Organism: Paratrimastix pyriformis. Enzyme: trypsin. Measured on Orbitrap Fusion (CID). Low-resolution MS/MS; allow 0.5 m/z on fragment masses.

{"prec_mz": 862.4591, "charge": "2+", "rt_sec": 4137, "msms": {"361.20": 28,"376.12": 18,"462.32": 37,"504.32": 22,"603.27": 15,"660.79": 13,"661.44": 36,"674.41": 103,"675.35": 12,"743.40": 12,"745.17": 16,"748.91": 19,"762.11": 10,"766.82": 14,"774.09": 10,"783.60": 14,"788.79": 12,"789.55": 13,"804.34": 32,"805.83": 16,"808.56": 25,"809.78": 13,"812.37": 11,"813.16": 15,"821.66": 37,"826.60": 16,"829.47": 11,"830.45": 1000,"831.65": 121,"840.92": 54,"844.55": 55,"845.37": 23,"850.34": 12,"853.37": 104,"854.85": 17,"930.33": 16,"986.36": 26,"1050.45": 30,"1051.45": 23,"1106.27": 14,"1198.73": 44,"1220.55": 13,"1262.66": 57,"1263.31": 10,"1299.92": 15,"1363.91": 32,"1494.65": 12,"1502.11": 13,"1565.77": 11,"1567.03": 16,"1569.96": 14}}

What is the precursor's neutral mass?
Applying (m/z − 1.00728) × 2 yields 1722.904 Da.

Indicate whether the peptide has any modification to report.
Yes, record a TMT 6/10/11-plex tag on the N-terminus, oxidation on M5 and a TMT 6/10/11-plex tag on K11.

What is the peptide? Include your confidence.
(+229.16)-MTPQM(+15.99)TDAVQK(+229.16) (confidence 0.99)

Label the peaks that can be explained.
361.20 -> b1 | 462.32 -> b2 | 504.32 -> y2 | 674.41 -> y4 | 675.35 -> y4 isotope | 853.37 -> parent-H2O++ | 1050.45 -> b7 | 1051.45 -> b7 isotope | 1220.55 -> b9 | 1262.66 -> y9

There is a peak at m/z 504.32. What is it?
m/z 504.32 is labelled y2, which refers to the last 2 residues (QK), charge 1+.

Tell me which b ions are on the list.
b1, b2, b7 and b9.

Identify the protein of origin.
Uncharacterized protein (PAPYR_6386, A0ABQ8UGT3), residues 128 to 138.